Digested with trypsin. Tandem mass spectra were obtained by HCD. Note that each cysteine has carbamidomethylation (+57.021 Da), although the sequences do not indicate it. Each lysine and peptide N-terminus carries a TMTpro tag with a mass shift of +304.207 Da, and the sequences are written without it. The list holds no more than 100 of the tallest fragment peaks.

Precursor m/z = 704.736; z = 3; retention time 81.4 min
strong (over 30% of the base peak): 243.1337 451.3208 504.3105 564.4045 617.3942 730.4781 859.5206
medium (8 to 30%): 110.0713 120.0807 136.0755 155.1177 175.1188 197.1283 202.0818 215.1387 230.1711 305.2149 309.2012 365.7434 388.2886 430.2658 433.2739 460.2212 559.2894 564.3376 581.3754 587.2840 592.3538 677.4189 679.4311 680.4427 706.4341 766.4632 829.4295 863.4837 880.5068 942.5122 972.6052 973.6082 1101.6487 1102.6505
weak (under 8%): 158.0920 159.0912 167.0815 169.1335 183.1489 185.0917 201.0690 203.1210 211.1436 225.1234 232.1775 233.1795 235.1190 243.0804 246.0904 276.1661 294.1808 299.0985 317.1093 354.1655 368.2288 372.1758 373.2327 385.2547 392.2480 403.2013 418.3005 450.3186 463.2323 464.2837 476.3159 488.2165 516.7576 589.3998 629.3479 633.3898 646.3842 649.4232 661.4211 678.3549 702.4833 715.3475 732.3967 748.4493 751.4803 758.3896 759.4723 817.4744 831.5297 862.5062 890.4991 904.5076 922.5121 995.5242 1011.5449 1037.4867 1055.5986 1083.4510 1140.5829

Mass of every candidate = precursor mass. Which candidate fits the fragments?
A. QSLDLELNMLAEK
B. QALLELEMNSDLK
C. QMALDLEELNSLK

Option B, QALLELEMNSDLK.

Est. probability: 99%
Fragment ions: 202.0818 is NS internal; 215.1387 is LE-CO internal; 225.1234 is LE-H2O internal; 243.1337 is LE internal; 246.0904 is MN internal; 299.0985 is NSD-H2O internal; 305.2149 is whole tag; 317.1093 is NSD internal; 354.1655 is ELE-H2O internal; 372.1758 is ELE internal; 433.2739 is b1; 451.3208 is y1; 476.3159 is a2; 488.2165 is LEMN internal; 504.3105 is b2; 564.4045 is y2; 589.3998 is a3; 617.3942 is b3; 661.4211 is y3-H2O; 679.4311 is y3; 702.4833 is a4; 730.4781 is b4; 748.4493 is y4-H2O; 766.4632 is y4; 831.5297 is a5; 859.5206 is b5; 863.4837 is y5-NH3; 880.5068 is y5; 972.6052 is b6; 973.6082 is b6 13C; 1011.5449 is y6; 1101.6487 is b7; 1102.6505 is b7 13C; 1140.5829 is y7